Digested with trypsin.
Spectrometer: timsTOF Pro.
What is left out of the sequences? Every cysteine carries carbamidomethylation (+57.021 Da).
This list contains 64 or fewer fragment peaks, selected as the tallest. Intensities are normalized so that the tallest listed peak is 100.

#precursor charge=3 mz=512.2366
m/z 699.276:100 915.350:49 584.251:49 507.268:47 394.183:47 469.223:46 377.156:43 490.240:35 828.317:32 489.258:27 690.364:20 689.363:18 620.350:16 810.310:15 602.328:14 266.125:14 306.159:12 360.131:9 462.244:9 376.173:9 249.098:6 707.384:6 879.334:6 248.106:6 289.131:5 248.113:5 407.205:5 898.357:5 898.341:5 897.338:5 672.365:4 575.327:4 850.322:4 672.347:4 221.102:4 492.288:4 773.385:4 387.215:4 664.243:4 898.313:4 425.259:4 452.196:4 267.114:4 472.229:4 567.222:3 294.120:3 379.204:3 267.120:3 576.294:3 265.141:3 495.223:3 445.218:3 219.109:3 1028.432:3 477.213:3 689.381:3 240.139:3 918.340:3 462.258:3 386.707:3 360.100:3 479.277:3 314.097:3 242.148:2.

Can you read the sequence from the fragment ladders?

Converting the precursor at m/z 512.2366 (3+) to neutral mass gives 1533.688 Da.

y ladder, starting at 19.018 for water plus a proton, read from the C-terminus:
y2 306.159: +287.141 = tentatively M + R, or T + W, order unknown
y3 469.223: +163.064 = Y
y4 584.251: +115.028 = D
y5 699.276: +115.025 = D
y6 828.317: +129.041 = E
y7 915.350: +87.033 = S
y8 1028.432: +113.082 = L/I
From the final y ion to the full peptide (MH+): 506.26 = an unread stretch

The b series is read from the N-terminus and starts from a proton (1.007):
b2 266.125: +265.118 = tentatively H + Q, order unknown
b3 394.183: +128.058 = Q
b4 507.268: +113.085 = L/I
b5 620.350: +113.082 = L/I
b6 707.384: +87.034 = S

These singly charged ions give only part of the sequence: (265.118 Da)QLLSEDDY(287.141 Da). Read L as L or I.

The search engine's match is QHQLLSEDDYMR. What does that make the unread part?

265.118: QH, 265.117 by calculation
287.141: MR, 287.142 by calculation
Its calculated mass is 1533.688 Da, and the precursor gives 1533.688.

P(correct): 0.99
Peak assignments:
internal-QL: 242.148
b2-H2O: 248.113
b2-NH3: 249.098
b2: 266.125
y2-NH3: 289.131
y2: 306.159
b3-H2O: 376.173
b3-NH3: 377.156
b3: 394.183
y3-NH3: 452.196
y3: 469.223
b4-H2O: 489.258
b4-NH3: 490.240
b4: 507.268
y4-NH3: 567.222
y4: 584.251
b5: 620.350
y5: 699.276
b6: 707.384
y6-H2O: 810.310
y6: 828.317
y7-H2O: 897.338
y7-H2O iso1: 898.341
y7: 915.350
y8: 1028.432